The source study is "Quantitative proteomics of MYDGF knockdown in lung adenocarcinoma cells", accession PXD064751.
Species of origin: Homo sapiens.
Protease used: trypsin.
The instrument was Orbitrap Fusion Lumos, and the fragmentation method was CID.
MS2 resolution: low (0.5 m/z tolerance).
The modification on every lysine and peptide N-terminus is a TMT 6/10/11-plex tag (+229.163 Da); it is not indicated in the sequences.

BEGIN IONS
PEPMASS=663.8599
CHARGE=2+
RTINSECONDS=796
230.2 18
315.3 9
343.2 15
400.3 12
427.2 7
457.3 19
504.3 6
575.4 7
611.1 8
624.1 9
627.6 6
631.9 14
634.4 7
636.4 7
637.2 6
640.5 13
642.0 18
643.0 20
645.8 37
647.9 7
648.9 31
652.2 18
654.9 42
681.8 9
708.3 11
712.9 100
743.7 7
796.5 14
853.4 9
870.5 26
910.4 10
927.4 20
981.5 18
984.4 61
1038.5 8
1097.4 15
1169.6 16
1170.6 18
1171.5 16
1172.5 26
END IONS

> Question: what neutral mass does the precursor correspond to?
1325.705 Da, from (m/z − 1.00728) × 2.

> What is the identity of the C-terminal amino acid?
Arginine [R].

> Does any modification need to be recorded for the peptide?
None to report.

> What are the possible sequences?
  LGGPGGGAGGAGGGR	very high

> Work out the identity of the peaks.
315.3 (a1); 343.2 (b1); 400.3 (b2); 457.3 (b3); 654.9 (prec-18^2+); 796.5 (b8); 853.4 (b9 or y12-17); 870.5 (y12); 910.4 (b10 or y13-17); 927.4 (y13); 981.5 (b11); 984.4 (y14); 1038.5 (b12)

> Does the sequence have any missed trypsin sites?
The peptide contains none.

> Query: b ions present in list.
b1, b2, b3, b8, b11 and b12.